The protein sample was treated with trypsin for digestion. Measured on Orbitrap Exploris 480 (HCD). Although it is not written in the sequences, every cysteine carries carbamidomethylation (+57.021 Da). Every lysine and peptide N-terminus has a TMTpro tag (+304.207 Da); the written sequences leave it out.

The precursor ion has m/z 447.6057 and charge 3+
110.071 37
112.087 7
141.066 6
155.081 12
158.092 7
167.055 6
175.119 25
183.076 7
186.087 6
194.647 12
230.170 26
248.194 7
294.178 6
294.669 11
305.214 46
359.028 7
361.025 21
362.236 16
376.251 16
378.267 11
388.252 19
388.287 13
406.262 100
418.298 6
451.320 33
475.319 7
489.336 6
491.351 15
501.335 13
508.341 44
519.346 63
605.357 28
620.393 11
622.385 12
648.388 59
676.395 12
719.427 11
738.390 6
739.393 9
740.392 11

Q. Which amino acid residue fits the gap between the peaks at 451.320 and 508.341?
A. The gap amounts to 57.021; the matching residue is glycine (G) at residue mass 57.021.

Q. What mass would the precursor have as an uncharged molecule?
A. With 1.00728 as the proton mass, (m/z − 1.00728) × 3 = 1339.795 Da.

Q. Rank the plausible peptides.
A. TIEANGK
Certainty: 0.99
Lower-ranked matches: none

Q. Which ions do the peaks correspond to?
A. int. AN-CO = 158.092, int. AN = 186.087, whole tag = 305.214, a1+ = 378.267, b1+ = 406.262, y1+ = 451.320, a2+ = 491.351, b2-H2O+ = 501.335, y2+ = 508.341, b2+ = 519.346, y3-NH3+ = 605.357, a3+ = 620.393, y3+ = 622.385, b3+ = 648.388, y4-NH3+ = 676.395, b4+ = 719.427

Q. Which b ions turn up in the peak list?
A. b1, b2, b3 and b4.